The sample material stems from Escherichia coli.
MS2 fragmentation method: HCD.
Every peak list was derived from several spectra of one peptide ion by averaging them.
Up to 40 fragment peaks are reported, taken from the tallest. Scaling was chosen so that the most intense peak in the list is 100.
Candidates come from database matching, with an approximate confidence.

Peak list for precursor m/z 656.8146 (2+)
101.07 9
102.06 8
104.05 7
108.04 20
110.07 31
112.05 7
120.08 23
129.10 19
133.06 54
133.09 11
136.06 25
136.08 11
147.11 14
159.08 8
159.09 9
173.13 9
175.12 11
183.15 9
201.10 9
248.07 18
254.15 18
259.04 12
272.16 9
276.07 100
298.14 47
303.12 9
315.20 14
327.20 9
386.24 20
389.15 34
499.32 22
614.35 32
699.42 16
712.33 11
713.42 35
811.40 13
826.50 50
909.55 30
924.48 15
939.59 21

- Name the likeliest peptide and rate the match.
  1. DC[+57.0215]ILVDLAS[+79.9663]VK [very high]

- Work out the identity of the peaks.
  276.07 [b2], 826.50 [y8-H3PO4], 713.42 [y7-H3PO4], 389.15 [b3], 614.35 [y6-H3PO4], 499.32 [y5-H3PO4], 939.59 [y9-H3PO4], 386.24 [y4-H3PO4], 129.10 [y1-H2O], 248.07 [a2], 924.48 [y8], 315.20 [y3-H3PO4], 147.11 [y1], 811.40 [y7], 712.33 [y6]

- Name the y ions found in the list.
  y1, y6, y7 and y8.

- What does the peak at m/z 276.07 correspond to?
  The m/z 276.07 peak is b2, meaning the first 2 residues (DC), charge 1+.

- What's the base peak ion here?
  mz=276.07; ion=b2; description=the first 2 residues (DC), charge 1+